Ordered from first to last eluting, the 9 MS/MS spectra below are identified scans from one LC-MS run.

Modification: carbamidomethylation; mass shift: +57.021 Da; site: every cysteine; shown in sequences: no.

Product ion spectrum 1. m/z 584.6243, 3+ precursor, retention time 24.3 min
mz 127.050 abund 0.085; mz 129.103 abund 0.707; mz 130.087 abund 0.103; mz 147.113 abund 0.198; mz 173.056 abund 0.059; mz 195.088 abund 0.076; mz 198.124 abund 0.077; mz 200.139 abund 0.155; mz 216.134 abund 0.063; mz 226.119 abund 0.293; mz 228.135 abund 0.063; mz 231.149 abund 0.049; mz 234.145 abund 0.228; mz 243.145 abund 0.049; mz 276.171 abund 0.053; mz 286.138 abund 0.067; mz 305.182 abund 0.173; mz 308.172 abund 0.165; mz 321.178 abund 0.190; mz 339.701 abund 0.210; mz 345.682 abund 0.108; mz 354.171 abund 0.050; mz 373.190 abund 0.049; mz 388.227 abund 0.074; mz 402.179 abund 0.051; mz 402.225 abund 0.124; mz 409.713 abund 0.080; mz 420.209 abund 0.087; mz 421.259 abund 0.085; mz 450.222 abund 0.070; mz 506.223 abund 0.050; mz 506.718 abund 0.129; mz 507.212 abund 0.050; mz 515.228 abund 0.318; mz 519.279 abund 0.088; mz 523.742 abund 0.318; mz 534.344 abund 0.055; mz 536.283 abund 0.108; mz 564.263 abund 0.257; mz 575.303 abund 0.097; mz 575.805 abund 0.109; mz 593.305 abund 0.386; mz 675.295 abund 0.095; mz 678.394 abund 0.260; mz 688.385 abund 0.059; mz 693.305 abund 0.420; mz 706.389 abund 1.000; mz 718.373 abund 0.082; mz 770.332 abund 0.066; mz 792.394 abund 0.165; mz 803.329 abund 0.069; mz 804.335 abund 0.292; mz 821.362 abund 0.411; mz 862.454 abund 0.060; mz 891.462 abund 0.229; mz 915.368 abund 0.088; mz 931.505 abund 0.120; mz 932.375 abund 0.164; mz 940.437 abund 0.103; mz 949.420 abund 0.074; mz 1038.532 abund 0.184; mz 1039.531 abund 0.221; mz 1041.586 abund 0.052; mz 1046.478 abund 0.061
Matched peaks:
| m/z | ion |
|---|---|
| 147.113 | y1 +K |
| 234.145 | y2 +S |
| 321.178 | y3 +S |
| 450.222 | y4 +E |
| 564.263 | y5 +N |
| 693.305 | y6 +E |
| 821.362 | y7 +Q |
| 949.420 | y8 +Q |
| 1046.478 | y9 +P |
| 523.742 | y9^2 |
| 173.056 | b2 +GD |
| 286.138 | b3 +I |
| 536.283 | b5 +IH |
| 593.305 | b6 +G |
| 706.389 | b7 +L |
| 402.225 | b8^2 +P |
| 931.505 | b9 +Q |
| 129.103 | y1-H2O |
| 130.087 | y1-NH3 |
| 216.134 | y2-H2O |
| 675.295 | y6-H2O |
| 804.335 | y7-NH3 |
| 402.179 | y7-H2O^2 |
| 515.228 | y9-NH3^2 |
| 688.385 | b7-H2O |
| 678.394 | a7 |
| 195.088 | internal HG |
| 198.124 | internal PQ-CO |
| 226.119 | internal PQ |
| 308.172 | internal IHG |
| 421.259 | internal IIHG |
Rank 1: GDIIHGLPQQENESSK (99%)
Probably co-isolated: KFVCIVDASK (2+), giving b2 276.171, y3 305.182, y4 420.209, y5 519.279, y7 792.394, b7 862.454, y8 891.462, y9 1038.532

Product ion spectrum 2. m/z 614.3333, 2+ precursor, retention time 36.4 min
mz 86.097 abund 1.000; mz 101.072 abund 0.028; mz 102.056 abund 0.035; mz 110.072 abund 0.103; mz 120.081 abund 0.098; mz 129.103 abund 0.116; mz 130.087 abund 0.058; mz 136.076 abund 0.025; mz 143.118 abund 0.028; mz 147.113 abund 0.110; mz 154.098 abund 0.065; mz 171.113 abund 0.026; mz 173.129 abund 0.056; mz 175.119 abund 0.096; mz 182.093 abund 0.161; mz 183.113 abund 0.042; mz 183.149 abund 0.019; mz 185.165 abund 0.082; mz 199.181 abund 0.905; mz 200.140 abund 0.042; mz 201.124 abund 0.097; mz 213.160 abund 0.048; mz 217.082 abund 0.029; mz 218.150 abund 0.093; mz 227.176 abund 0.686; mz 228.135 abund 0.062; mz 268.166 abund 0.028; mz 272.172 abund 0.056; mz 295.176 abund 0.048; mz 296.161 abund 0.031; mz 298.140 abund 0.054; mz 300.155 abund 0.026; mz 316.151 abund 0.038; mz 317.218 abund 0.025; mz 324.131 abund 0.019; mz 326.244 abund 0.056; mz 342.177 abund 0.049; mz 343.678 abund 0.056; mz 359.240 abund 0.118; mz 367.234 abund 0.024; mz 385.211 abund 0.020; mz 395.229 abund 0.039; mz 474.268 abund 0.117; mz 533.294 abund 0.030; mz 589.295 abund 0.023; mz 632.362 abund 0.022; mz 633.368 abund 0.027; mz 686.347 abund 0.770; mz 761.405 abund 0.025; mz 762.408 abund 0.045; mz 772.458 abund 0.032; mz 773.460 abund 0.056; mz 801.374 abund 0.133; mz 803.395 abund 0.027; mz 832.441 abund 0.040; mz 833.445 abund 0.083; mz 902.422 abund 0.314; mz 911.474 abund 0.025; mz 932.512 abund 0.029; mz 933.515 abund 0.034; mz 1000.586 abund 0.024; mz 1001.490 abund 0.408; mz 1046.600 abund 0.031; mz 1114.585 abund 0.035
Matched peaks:
| m/z | ion |
|---|---|
| 175.119 | y1 +R |
| 359.240 | y3 +AL |
| 474.268 | y4 +D |
| 589.295 | y5 +D |
| 686.347 | y6 +P |
| 343.678 | y6^2 |
| 801.374 | y7 +D |
| 902.422 | y8 +T |
| 1001.490 | y9 +V |
| 1114.585 | y10 +I |
| 227.176 | b2 +II |
| 326.244 | b3 +V |
| 199.181 | a2 |
| 173.129 | internal VT-CO |
| 183.113 | internal VT-H2O |
| 185.165 | internal IV-CO |
| 201.124 | internal VT |
| 213.160 | internal IV |
| 217.082 | internal TD |
| 298.140 | internal VTD-H2O |
| 300.155 | internal DAL |
| 316.151 | internal VTD |
| 86.097 | immonium L/I |
Rank 1: IIVTDPDDALR (99%)

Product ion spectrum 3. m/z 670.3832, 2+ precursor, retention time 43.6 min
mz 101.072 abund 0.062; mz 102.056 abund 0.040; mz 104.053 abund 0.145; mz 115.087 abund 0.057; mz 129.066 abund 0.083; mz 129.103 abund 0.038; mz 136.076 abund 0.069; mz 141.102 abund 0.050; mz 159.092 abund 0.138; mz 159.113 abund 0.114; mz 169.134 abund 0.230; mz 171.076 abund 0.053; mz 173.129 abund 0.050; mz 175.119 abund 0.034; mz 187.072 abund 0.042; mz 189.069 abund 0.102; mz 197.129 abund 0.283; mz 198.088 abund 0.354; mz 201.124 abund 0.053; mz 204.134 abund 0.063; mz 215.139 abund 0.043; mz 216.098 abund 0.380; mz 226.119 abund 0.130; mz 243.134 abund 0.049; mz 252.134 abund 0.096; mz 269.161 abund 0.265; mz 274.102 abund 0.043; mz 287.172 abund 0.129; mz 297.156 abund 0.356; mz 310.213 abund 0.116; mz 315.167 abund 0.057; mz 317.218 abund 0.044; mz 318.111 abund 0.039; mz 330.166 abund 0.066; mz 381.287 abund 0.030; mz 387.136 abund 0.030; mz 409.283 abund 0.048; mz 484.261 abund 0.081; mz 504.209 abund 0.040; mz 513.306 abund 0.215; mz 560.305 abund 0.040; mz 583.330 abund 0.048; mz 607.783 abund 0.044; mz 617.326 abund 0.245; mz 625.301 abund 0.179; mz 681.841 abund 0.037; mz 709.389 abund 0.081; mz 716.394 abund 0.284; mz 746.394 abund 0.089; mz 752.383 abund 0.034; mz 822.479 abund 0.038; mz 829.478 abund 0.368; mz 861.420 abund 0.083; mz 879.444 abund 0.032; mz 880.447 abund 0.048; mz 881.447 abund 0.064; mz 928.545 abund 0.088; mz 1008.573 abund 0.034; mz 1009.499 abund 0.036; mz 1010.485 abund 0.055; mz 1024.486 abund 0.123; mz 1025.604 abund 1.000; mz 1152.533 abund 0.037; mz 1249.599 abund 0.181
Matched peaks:
| m/z | ion |
|---|---|
| 204.134 | y2 +GK |
| 317.218 | y3 +L |
| 560.305 | y5 +NE |
| 617.326 | y6 +G |
| 716.394 | y7 +V |
| 829.478 | y8 +I |
| 928.545 | y9 +V |
| 1025.604 | y10 +P |
| 513.306 | y10^2 |
| 129.066 | b2 +GA |
| 216.098 | b3 +S |
| 315.167 | b4 +V |
| 129.103 | y1-H2O |
| 1008.573 | y10-NH3 |
| 198.088 | b3-H2O |
| 297.156 | b4-H2O |
| 101.072 | a2 |
| 287.172 | a4 |
| 169.134 | internal VP-CO |
| 197.129 | internal VP |
| 215.139 | internal EL-CO |
| 243.134 | internal EL |
| 310.213 | internal PVI |
| 409.283 | internal VPVI |
| 102.056 | immonium E |
Rank 1: GASVPVIVGNELGK (99%)
Probably co-isolated: MGESIELPQYDYVAHTR (3+), giving y1 175.119, b2 189.069, b3 318.111, y4 484.261, y5 583.330, y6 746.394, y7 861.420, y8 1024.486, y9 1152.533, y10 1249.599

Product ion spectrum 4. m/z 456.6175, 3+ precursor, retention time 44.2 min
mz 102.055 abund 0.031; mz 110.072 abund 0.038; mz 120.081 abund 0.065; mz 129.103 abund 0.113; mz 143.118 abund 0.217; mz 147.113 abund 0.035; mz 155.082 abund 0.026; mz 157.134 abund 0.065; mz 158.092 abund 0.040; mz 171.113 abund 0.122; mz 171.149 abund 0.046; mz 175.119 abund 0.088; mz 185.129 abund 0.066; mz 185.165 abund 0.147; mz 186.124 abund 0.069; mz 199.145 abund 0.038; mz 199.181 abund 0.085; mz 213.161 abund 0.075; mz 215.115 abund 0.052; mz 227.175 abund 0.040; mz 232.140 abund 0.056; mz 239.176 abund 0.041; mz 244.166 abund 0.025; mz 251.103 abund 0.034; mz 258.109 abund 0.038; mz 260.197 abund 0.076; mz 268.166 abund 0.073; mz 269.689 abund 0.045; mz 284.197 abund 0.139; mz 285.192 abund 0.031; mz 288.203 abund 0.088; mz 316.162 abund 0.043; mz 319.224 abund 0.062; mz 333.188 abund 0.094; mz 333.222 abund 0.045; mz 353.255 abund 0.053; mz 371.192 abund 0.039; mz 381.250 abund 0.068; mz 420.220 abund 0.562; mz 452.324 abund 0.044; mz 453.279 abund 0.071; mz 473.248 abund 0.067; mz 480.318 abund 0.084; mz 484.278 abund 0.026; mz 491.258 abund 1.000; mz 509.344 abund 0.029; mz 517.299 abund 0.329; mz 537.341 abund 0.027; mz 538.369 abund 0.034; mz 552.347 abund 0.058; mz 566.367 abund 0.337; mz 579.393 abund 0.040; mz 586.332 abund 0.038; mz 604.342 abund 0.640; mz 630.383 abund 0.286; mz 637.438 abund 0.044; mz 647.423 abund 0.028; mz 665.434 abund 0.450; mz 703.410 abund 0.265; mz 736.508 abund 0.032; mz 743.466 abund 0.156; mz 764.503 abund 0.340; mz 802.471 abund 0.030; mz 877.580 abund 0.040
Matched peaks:
| m/z | ion |
|---|---|
| 175.119 | y1 +R |
| 232.140 | y2 +G |
| 333.188 | y3 +T |
| 420.220 | y4 +S |
| 491.258 | y5 +A |
| 604.342 | y6 +I |
| 703.410 | y7 +V |
| 802.471 | y8 +V |
| 186.124 | b2 +GK |
| 453.279 | b5 +GPL |
| 566.367 | b6 +L |
| 665.434 | b7 +V |
| 333.222 | b7^2 |
| 764.503 | b8 +V |
| 877.580 | b9 +I |
| 158.092 | y1-NH3 |
| 215.115 | y2-NH3 |
| 316.162 | y3-NH3 |
| 473.248 | y5-H2O |
| 586.332 | y6-H2O |
| 647.423 | b7-H2O |
| 538.369 | a6 |
| 637.438 | a7 |
| 736.508 | a8 |
| 155.082 | internal GP |
| 157.134 | internal IA-CO |
| 171.149 | internal VV-CO |
| 185.129 | internal IA |
| 185.165 | internal LV-CO |
| 199.145 | internal VV |
| 199.181 | internal LL-CO |
| 213.161 | internal LV |
| 227.175 | internal LL |
| 268.166 | internal GPL |
| 381.250 | internal GPLL |
Rank 1: GKGPLLVVIASTGR (99%)
Probably co-isolated: GLLIGAELK (2+), giving y1 147.113, b2 171.113, y2 260.197, b3 284.197, y5 517.299, y6 630.383, y7 743.466

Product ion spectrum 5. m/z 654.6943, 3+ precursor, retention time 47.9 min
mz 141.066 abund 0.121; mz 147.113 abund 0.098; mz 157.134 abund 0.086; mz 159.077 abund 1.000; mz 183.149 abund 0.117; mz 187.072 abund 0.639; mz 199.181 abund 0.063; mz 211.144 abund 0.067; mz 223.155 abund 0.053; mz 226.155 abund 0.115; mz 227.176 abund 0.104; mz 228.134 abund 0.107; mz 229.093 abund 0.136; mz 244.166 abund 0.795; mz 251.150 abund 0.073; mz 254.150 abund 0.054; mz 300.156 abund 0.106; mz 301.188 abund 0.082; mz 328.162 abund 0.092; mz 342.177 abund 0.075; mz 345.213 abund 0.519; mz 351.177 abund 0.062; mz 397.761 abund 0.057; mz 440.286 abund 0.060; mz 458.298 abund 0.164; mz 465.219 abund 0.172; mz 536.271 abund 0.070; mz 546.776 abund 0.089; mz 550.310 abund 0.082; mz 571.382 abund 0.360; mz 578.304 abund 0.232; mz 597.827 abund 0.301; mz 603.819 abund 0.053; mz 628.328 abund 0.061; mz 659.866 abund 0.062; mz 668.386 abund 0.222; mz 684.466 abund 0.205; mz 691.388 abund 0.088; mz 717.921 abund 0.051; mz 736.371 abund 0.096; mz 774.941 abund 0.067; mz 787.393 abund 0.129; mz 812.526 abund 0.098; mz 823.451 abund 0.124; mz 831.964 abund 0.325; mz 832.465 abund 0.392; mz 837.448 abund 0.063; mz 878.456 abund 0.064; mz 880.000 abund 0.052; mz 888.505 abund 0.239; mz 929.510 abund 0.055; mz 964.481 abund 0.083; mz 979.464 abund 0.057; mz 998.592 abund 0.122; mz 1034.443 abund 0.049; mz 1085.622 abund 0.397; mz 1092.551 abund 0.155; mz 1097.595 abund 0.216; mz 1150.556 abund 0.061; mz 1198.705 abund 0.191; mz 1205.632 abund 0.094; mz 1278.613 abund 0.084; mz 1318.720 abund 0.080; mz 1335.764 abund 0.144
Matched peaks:
| m/z | ion |
|---|---|
| 147.113 | y1 +K |
| 244.166 | y2 +P |
| 345.213 | y3 +T |
| 458.298 | y4 +I |
| 571.382 | y5 +L |
| 684.466 | y6 +I |
| 812.526 | y7 +Q |
| 998.592 | y9 +GE |
| 1085.622 | y10 +S |
| 1198.705 | y11 +I |
| 1335.764 | y12 +H |
| 668.386 | y12^2 |
| 717.921 | y13^2 +V |
| 774.941 | y14^2 +N |
| 831.964 | y15^2 +N |
| 888.505 | y16^2 +L |
| 187.072 | b2 +DA |
| 300.156 | b3 +L |
| 964.481 | b9 |
| 1150.556 | b11 +GE |
| 1278.613 | b12 +Q |
| 226.155 | y2-H2O |
| 440.286 | y4-H2O |
| 397.761 | y7-H2O^2 |
| 659.866 | y12-NH3^2 |
| 823.451 | y15-NH3^2 |
| 880.000 | y16-NH3^2 |
| 159.077 | a2 |
| 199.181 | internal IL-CO |
| 223.155 | internal HI-CO |
| 227.176 | internal IL |
| 228.134 | internal LN |
| 229.093 | internal NN |
| 251.150 | internal HI |
| 328.162 | internal NNV |
| 342.177 | internal LNN |
| 351.177 | internal NVH |
| 465.219 | internal NNVH |
| 832.465 | y15^2 13C |
Rank 1: DALNNVHISGEQILITPK (99%)

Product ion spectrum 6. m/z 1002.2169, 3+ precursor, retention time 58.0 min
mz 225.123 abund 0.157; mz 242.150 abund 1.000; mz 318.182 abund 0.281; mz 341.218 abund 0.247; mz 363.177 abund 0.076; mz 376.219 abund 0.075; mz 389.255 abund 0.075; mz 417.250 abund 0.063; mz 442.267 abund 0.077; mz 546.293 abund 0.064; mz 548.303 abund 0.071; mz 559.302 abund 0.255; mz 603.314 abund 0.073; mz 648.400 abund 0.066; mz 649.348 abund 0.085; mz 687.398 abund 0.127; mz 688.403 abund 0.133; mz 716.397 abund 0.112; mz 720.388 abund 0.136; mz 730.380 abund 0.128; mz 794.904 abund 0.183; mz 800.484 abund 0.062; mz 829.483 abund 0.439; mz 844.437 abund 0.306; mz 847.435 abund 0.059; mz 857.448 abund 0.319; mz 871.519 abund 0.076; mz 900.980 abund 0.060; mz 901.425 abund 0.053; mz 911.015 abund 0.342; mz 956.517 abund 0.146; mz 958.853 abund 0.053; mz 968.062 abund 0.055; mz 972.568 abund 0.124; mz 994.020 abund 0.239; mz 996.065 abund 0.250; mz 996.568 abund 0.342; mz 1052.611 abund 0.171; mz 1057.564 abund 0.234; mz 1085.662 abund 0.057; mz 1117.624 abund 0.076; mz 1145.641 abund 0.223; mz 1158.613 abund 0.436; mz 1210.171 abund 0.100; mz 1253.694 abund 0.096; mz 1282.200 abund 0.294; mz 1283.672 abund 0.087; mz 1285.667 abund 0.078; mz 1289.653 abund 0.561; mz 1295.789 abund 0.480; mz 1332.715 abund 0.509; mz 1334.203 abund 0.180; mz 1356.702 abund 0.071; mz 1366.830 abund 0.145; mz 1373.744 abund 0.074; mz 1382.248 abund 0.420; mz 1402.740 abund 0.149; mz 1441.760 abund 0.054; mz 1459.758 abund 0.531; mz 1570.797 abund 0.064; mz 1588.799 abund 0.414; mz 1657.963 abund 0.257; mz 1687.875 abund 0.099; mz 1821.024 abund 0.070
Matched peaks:
| m/z | ion |
|---|---|
| 559.302 | y5 |
| 687.398 | y6 +K |
| 800.484 | y7 +I |
| 871.519 | y8 +A |
| 972.568 | y9 +T |
| 1085.662 | y10 +L |
| 1295.789 | y12 +PL |
| 648.400 | y12^2 |
| 1366.830 | y13 +A |
| 1657.963 | y16 +PGH |
| 829.483 | y16^2 |
| 1821.024 | y17 +Y |
| 911.015 | y17^2 |
| 996.065 | y19^2 +GI |
| 1052.611 | y20^2 +L |
| 1145.641 | y22^2 +GE |
| 1210.171 | y23^2 +E |
| 1282.200 | y25^2 +GS |
| 1332.715 | y26^2 +T |
| 1382.248 | y27^2 +V |
| 242.150 | b2 +IQ |
| 341.218 | b3 +V |
| 442.267 | b4 +T |
| 901.425 | b9 |
| 1373.744 | y27-NH3^2 |
| 225.123 | b2-NH3 |
| 363.177 | internal PGHA |
| 996.568 | y19^2 13C |
Rank 1: IQVTGSEGELGIYPGHAPLLTAIKPGMVR (99%)
Probably co-isolated: FGIVEGLMTTVHATTATQK (2+), giving b3 318.182, y3 376.219, b4 417.250, b5 546.293, y5 548.303, b6 603.314, y6 649.348, b7 716.397, y7 720.388, b8 847.435, y8 857.448, y9 956.517, y10 1057.564, y11 1158.613, b12 1285.667, y12 1289.653, b13 1356.702, y13 1402.740, y14 1459.758, y15 1588.799, y16 1687.875

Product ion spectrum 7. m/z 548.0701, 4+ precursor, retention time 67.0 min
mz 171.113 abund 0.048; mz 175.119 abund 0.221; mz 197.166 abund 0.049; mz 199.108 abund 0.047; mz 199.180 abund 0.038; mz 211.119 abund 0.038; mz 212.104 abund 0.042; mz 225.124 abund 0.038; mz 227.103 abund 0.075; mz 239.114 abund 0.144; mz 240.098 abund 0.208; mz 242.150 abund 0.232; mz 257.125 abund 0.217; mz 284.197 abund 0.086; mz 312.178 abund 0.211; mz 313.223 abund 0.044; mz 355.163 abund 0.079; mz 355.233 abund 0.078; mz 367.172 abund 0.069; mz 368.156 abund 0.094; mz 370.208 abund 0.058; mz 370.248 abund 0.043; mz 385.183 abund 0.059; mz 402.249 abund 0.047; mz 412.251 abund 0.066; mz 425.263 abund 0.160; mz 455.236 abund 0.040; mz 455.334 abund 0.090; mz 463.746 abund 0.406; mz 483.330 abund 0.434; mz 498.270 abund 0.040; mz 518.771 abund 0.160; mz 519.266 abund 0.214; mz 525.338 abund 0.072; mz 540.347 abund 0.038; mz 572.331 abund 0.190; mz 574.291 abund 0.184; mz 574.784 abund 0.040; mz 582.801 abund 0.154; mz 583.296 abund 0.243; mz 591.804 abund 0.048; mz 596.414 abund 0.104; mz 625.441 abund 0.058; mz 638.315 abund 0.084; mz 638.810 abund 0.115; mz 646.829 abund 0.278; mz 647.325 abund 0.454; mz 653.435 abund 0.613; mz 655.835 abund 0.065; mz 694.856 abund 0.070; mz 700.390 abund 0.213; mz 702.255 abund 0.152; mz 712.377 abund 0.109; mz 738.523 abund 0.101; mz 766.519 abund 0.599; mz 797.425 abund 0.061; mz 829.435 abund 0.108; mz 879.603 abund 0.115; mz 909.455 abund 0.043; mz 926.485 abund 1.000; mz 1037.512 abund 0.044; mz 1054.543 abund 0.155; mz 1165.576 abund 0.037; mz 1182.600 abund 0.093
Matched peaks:
| m/z | ion |
|---|---|
| 175.119 | y1 +R |
| 312.178 | y2 +H |
| 425.263 | y3 +L |
| 572.331 | y4 +F |
| 700.390 | y5 +Q |
| 829.435 | y6 +E |
| 926.485 | y7 +P |
| 463.746 | y7^2 |
| 1054.543 | y8 +Q |
| 1182.600 | y9 +Q |
| 591.804 | y9^2 |
| 655.835 | y10^2 +Q |
| 712.377 | y11^2 +L |
| 797.425 | y13^2 +GL |
| 313.223 | b3 +KLA |
| 370.248 | b4 +G |
| 483.330 | b5 +I |
| 596.414 | b6 +L |
| 653.435 | b7 +G |
| 766.519 | b8 +L |
| 879.603 | b9 +L |
| 909.455 | y7-NH3 |
| 455.236 | y7-NH3^2 |
| 1037.512 | y8-NH3 |
| 518.771 | y8-H2O^2 |
| 519.266 | y8-NH3^2 |
| 1165.576 | y9-NH3 |
| 582.801 | y9-H2O^2 |
| 583.296 | y9-NH3^2 |
| 646.829 | y10-H2O^2 |
| 647.325 | y10-NH3^2 |
| 455.334 | a5 |
| 625.441 | a7 |
| 738.523 | a8 |
| 171.113 | internal GI |
| 199.108 | internal PE-CO |
| 227.103 | internal PE |
| 242.150 | internal LQ |
| 257.125 | internal QQ |
| 284.197 | internal GIL |
| 355.163 | internal QPE |
| 355.233 | internal LLQ |
| 370.208 | internal LQQ |
| 385.183 | internal QQQ |
| 412.251 | internal GLLQ |
| 498.270 | internal LQQQ |
Rank 1: KLAGILGLLQQQPEQFLHR (99%)

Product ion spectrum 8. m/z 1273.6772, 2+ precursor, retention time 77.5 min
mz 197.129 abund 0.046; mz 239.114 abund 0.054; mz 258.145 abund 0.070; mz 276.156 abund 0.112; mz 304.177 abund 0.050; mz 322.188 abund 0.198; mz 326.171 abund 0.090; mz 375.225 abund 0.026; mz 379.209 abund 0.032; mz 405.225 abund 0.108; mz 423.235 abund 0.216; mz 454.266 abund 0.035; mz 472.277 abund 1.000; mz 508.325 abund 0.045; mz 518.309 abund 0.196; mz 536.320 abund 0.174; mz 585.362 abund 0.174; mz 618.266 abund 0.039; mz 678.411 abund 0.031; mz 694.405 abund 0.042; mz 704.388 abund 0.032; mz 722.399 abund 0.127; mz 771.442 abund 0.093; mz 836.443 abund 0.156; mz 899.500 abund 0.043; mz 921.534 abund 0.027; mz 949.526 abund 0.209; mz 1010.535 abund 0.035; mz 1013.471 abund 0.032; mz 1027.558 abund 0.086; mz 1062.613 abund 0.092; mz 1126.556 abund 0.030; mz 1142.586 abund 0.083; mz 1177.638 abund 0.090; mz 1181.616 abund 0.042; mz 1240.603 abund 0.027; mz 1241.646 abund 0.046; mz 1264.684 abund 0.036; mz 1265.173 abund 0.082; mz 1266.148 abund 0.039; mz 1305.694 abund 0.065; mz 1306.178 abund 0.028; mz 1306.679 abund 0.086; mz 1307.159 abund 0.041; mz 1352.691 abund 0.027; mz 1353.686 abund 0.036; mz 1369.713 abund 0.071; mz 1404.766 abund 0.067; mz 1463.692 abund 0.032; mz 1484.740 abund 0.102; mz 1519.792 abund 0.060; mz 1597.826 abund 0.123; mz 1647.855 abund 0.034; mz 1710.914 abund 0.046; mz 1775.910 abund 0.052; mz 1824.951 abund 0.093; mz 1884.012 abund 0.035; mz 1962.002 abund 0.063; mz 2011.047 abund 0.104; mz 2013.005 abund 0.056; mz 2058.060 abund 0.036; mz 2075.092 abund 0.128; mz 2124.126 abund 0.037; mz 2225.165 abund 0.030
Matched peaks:
| m/z | ion |
|---|---|
| 276.156 | y2 +EK |
| 375.225 | y3 +V |
| 472.277 | y4 +P |
| 585.362 | y5 +L |
| 771.442 | y6 +W |
| 899.500 | y7 +Q |
| 1027.558 | y8 +Q |
| 1142.586 | y9 +D |
| 1241.646 | y10 +V |
| 1369.713 | y11 +Q |
| 1484.740 | y12 +D |
| 1597.826 | y13 +L |
| 1710.914 | y14 +I |
| 1824.951 | y15 +N |
| 2011.047 | y16 +W |
| 2124.126 | y17 +L |
| 2225.165 | y18 +T |
| 1181.616 | y19^2 +H |
| 322.188 | b3 +AIH |
| 423.235 | b4 +T |
| 536.320 | b5 +L |
| 722.399 | b6 +W |
| 836.443 | b7 +N |
| 949.526 | b8 +I |
| 1062.613 | b9 +L |
| 1177.638 | b10 +D |
| 1305.694 | b11 +Q |
| 1404.766 | b12 +V |
| 1519.792 | b13 +D |
| 1647.855 | b14 +Q |
| 1775.910 | b15 +Q |
| 1962.002 | b16 +W |
| 258.145 | y2-H2O |
| 454.266 | y4-H2O |
| 1010.535 | y8-NH3 |
| 1352.691 | y11-NH3 |
| 304.177 | b3-H2O |
| 405.225 | b4-H2O |
| 518.309 | b5-H2O |
| 704.388 | b6-H2O |
| 2058.060 | b17-NH3 |
| 508.325 | a5 |
| 694.405 | a6 |
| 921.534 | a8 |
| 1265.173 | parent-NH3^2 |
| 197.129 | internal PV |
| 239.114 | internal HT |
| 326.171 | internal PVE |
| 1306.679 | b11 13C |
| 1353.686 | y11-NH3 13C |
Rank 1: AIHTLWNILDQVDQQWLPVEK (99%)

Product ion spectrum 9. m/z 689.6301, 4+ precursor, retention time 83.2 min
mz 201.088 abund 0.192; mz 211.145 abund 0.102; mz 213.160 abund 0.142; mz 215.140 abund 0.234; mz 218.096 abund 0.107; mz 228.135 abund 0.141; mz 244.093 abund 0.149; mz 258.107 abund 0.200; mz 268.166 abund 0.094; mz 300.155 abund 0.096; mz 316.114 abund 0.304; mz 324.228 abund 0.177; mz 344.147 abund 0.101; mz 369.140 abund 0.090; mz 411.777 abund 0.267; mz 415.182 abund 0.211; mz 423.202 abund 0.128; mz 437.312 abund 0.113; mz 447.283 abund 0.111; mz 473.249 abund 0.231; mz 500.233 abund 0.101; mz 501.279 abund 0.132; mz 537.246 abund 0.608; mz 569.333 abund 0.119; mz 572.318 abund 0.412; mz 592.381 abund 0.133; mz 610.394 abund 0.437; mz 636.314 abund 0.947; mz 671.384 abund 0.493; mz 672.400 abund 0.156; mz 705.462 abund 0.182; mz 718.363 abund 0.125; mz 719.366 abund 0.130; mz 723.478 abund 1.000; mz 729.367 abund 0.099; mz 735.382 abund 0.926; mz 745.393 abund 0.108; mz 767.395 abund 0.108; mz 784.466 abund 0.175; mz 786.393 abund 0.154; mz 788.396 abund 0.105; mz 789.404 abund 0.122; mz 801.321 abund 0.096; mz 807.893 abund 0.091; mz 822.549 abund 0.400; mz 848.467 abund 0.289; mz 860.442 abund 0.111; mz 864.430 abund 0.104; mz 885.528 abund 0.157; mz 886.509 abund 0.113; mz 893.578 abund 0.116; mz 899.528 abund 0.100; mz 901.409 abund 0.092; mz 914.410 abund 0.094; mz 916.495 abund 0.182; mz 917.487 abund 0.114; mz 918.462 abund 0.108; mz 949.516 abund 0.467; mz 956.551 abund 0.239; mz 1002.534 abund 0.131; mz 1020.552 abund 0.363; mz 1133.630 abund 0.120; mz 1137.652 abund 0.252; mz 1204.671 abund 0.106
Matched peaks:
| m/z | ion |
|---|---|
| 423.202 | y3 +TM[Oxidation]R |
| 537.246 | y4 +N |
| 636.314 | y5 +V |
| 735.382 | y6 +V |
| 848.467 | y7 +L |
| 949.516 | y8 +T |
| 1020.552 | y9 +A |
| 1133.630 | y10 +L |
| 1204.671 | y11 +A |
| 610.394 | b6 |
| 723.478 | b7 +I |
| 822.549 | b8 +V |
| 411.777 | b8^2 |
| 893.578 | b9 +A |
| 1137.652 | b11 +ED |
| 569.333 | b11^2 |
| 473.249 | y4-CH4SO |
| 572.318 | y5-CH4SO |
| 671.384 | y6-CH4SO |
| 718.363 | y6-NH3 |
| 784.466 | y7-CH4SO |
| 885.528 | y8-CH4SO |
| 956.551 | y9-CH4SO |
| 1002.534 | y9-H2O |
| 592.381 | b6-H2O |
| 705.462 | b7-H2O |
| 201.088 | internal AE |
| 211.145 | internal PL |
| 213.160 | internal IV |
| 215.140 | internal TL |
| 258.107 | internal GEA |
| 300.155 | internal VAE |
| 316.114 | internal AED |
| 324.228 | internal PLL |
| 344.147 | internal EDV |
| 415.182 | internal VAED |
| 437.312 | internal PLLI |
Rank 1: ASKPLLIVAEDVEGEALATLVVNTM[Oxidation]R (99%)

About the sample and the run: The sample was prepared from Photorhabdus laumondii. The proteins underwent trypsin digestion. The mass spectrometer was Q Exactive.